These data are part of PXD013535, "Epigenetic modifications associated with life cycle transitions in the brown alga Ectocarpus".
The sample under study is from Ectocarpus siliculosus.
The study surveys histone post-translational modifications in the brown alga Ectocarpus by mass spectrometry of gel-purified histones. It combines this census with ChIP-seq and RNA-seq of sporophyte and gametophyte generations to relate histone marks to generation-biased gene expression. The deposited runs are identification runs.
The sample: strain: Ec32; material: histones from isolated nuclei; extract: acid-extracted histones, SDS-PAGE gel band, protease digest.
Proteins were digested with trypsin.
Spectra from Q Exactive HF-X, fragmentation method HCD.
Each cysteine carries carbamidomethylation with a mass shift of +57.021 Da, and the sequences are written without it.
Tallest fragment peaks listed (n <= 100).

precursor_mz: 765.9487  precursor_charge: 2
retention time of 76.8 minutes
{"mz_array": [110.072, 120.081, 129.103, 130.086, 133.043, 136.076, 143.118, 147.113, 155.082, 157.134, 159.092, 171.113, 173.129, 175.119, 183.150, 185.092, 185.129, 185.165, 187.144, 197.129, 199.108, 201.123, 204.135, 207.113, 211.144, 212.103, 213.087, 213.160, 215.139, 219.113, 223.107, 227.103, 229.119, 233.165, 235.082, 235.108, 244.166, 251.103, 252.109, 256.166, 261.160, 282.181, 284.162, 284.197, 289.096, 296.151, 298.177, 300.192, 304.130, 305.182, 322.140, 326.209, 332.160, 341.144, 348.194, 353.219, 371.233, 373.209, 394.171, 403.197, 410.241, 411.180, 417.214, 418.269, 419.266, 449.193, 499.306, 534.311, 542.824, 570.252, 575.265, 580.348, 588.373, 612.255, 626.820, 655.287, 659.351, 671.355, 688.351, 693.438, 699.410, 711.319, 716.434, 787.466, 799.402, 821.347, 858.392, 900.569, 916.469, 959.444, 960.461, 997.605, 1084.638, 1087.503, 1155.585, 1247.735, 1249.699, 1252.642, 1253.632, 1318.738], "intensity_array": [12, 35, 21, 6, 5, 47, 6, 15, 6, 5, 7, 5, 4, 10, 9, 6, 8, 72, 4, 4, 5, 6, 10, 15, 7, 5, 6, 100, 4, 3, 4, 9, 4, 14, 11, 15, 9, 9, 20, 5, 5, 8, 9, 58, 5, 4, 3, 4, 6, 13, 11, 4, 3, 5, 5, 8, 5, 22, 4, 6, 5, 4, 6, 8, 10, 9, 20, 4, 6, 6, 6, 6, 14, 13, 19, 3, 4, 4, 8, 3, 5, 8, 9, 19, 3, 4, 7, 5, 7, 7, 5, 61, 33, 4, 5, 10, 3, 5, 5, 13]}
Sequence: VLAYSPLAQGLLTGK [firm, 99%]
Elemental formula: C71H119N17O20
Error: +0.7 ppm
Backbone bonds with an ion: 11 of 14
Source protein: Aldo/keto reductase family protein (Esi_0182_0018, D8LGX8)
Residues: 247-261
Organism: Ectocarpus siliculosus
What each peak is:
213.160: b2
185.165: a2
997.605: y10
284.197: b3
136.076: imm Y
1084.638: y11
129.103: y1-H2O
499.306: y10^2
787.466: y8
147.113: y1
235.108: int AY
207.113: int AY-CO
588.373: y6
1318.738: y13
305.182: y3
322.140: int AYS
204.135: y2
716.434: y7
251.103: int YS
183.150: int PL-CO
418.269: y4
185.129: int LA
282.181: int PLA
211.144: int PL
130.086: y1-NH3
542.824: y11^2
304.130: int AYS-H2O
185.092: int SP
580.348: int PLAQGL
143.118: int GL-CO
410.241: int PLAQ
348.194: int LAY
171.113: int GL
699.410: y7-NH3
157.134: int LA-CO
534.311: y11-NH3^2
215.139: int LT
187.144: int LT-CO
223.107: int YS-CO
197.129: int LT-H2O
298.177: int SPL